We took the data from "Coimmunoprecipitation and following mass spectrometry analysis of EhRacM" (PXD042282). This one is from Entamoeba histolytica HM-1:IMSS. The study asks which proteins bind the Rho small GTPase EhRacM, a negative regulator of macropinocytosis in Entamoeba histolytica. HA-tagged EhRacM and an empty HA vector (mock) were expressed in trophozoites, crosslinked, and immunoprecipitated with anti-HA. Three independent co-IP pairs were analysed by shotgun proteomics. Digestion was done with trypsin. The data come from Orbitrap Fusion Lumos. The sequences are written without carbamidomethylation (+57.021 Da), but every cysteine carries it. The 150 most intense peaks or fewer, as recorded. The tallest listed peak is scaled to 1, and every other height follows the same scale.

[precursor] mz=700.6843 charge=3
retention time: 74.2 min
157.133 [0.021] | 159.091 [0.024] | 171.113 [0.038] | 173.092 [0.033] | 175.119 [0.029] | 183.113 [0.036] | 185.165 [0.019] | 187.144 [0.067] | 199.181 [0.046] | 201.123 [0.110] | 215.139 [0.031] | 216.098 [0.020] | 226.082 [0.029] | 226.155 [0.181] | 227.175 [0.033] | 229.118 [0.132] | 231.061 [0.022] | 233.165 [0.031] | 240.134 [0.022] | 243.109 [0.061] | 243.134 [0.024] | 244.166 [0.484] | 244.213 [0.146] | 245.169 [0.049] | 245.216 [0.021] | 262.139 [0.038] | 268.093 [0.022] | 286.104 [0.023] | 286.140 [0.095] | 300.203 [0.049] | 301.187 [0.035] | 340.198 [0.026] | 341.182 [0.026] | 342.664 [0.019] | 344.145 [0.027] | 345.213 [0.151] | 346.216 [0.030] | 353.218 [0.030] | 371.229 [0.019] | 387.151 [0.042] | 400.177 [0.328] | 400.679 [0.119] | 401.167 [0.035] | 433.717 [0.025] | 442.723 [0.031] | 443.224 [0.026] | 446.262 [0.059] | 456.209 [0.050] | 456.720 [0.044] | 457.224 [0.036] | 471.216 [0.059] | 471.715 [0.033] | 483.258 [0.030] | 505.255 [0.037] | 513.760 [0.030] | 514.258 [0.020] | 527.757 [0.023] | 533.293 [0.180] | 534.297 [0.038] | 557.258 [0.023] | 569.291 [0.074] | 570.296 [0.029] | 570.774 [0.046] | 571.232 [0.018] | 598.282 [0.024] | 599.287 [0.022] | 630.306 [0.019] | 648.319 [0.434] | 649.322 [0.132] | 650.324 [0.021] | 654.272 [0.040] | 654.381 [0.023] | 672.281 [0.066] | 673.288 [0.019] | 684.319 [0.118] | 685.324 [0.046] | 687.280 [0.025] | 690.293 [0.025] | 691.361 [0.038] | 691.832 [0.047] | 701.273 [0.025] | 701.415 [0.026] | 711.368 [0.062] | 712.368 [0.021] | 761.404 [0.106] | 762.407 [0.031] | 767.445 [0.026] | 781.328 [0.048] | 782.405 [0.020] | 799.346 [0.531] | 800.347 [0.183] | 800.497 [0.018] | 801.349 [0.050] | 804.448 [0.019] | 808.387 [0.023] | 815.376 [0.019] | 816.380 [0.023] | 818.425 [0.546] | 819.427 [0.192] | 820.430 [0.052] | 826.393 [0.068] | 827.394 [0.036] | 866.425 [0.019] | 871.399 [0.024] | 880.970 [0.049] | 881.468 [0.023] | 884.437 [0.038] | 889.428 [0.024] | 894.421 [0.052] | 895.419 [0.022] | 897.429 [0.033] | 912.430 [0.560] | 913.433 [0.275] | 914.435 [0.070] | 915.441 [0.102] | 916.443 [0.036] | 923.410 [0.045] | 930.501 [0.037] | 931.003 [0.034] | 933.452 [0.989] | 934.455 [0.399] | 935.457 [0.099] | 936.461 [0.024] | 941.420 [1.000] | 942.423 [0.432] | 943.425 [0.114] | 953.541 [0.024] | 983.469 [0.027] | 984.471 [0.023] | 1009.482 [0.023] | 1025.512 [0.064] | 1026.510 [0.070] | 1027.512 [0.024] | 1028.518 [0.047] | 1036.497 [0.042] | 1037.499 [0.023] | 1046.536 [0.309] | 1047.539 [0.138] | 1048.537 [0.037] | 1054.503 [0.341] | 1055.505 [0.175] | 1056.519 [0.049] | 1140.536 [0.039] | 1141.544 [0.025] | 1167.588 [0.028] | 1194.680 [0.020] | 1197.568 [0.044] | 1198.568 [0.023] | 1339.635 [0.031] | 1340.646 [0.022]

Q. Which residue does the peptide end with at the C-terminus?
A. Lysine, K.

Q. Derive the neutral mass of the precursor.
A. M = (m/z − 1.00728) × 3 = 2099.031 Da.

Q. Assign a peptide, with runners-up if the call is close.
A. AAPKDDLDDLLDGIDSTTPK
Confidence: confident, 99%

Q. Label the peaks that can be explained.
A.
| m/z | ion |
|---|---|
| 244.166 | y2 |
| 345.213 | y3 |
| 446.262 | y4 |
| 533.293 | y5 |
| 648.319 | y6 |
| 761.404 | y7 |
| 818.425 | y8 |
| 933.452 | y9 |
| 1046.536 | y10 |
| 240.134 | b3 |
| 483.258 | b5 |
| 598.282 | b6 |
| 711.368 | b7 |
| 826.393 | b8 |
| 941.420 | b9 |
| 471.216 | b9(2+) |
| 1054.503 | b10 |
| 527.757 | b10(2+) |
| 1167.588 | b11 |
| 1339.635 | b13 |
| 226.155 | y2-H2O |
| 630.306 | y6-H2O |
| 915.441 | y9-H2O |
| 1028.518 | y10-H2O |
| 808.387 | b8-H2O |
| 923.410 | b9-H2O |
| 1036.497 | b10-H2O |
| 1026.510 | a10 |
| 171.113 | internal GI |
| 199.181 | internal LL-CO |
| 201.123 | internal DL-CO |
| 227.175 | internal LL |
| 229.118 | internal DL |
| 231.061 | internal DD |
| 286.140 | internal LDG |
| 341.182 | internal PKD |
| 344.145 | internal DDL |
| 401.167 | internal DGID |
| 456.209 | internal PKDD |
| 569.291 | internal PKDDL |
| 684.319 | internal PKDDLD |
| 245.169 | y2 M+1 |
| 346.216 | y3 M+1 |
| 471.715 | b9(2+) M+1 |
| 534.297 | y5 M+1 |
| 570.296 | internal PKDDL M+1 |
| 649.322 | y6 M+1 |
| 650.324 | y6 M+2 |
| 685.324 | internal PKDDLD M+1 |
| 712.368 | b7 M+1 |
| 762.407 | y7 M+1 |
| 819.427 | y8 M+1 |
| 820.430 | y8 M+2 |
| 827.394 | b8 M+1 |
| 916.443 | y9-H2O M+1 |
| 934.455 | y9 M+1 |
| 935.457 | y9 M+2 |
| 936.461 | y9 M+3 |
| 942.423 | b9 M+1 |
| 943.425 | b9 M+2 |
| 1027.512 | a10 M+1 |
| 1037.499 | b10-H2O M+1 |
| 1047.539 | y10 M+1 |
| 1048.537 | y10 M+2 |
| 1055.505 | b10 M+1 |
| 1340.646 | b13 M+1 |

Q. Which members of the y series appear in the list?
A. y2, y3, y4, y5, y6, y7, y8, y9 and y10.

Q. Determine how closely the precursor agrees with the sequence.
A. The error is +1.9 ppm relative to the theoretical m/z of 700.6829.

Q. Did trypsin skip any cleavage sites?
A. 1 missed: after K4.

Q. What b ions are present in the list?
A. b3, b5, b6, b7, b8, b9, b10, b11 and b13.